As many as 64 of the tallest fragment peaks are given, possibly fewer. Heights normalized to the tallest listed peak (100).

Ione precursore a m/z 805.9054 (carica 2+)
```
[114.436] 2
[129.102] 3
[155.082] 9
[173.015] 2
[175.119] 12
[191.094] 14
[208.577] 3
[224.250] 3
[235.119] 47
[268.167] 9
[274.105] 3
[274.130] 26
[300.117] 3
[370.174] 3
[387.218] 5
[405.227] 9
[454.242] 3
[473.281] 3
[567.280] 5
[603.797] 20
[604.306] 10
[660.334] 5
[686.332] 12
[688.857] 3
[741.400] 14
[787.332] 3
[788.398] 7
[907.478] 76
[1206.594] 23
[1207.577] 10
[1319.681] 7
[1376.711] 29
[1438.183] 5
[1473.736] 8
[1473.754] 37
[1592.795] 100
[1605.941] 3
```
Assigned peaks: 175.12 is y1 +R | 473.28 is y4 +QAV | 907.48 is y8 | 454.24 is y8++ | 1206.59 is y11 +PSD | 603.80 is y11++ | 1319.68 is y12 +L | 660.33 is y12++ | 1376.71 is y13 +G | 688.86 is y13++ | 1473.74 is y14 +P | 235.12 is b2 +HP | 405.23 is b4 +GL | 274.13 is b3-H2O | 387.22 is b4-H2O | 686.33 is b7-H2O | 155.08 is int(PG) | 268.17 is int(PGL) | 300.12 is int(PSD) | 567.28 is int(PGLPSD)
Match: HPGLPSDPAHEQAVR
ID confidence: 0.99
PTMs: none; Formula: C69H107N23O22; Precursor error: +0.1 ppm; Explained intensity: 59%; Cleavages seen: 7 of 14; Protein's organism: Streptomyces rimosus; Measured neutral mass: 1609.796 Da; Order taken from the database: P5-D7, P8-E11, Q12-V14

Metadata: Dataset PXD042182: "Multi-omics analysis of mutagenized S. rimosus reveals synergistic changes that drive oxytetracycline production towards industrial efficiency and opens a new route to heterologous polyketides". Sample source (organism): Streptomyces rimosus subsp. rimosus. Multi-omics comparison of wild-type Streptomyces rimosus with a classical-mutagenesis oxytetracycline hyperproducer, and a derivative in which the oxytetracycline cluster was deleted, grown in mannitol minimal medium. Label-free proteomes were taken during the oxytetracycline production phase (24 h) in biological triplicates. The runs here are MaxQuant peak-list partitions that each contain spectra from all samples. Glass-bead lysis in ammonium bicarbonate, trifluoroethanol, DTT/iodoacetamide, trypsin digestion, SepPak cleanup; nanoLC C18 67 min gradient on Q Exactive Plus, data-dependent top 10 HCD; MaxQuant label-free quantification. Conditions of this sample: material: cells. Protease for the digest: trypsin. Fragments with a clear isotope pattern were recalculated as singly charged ions.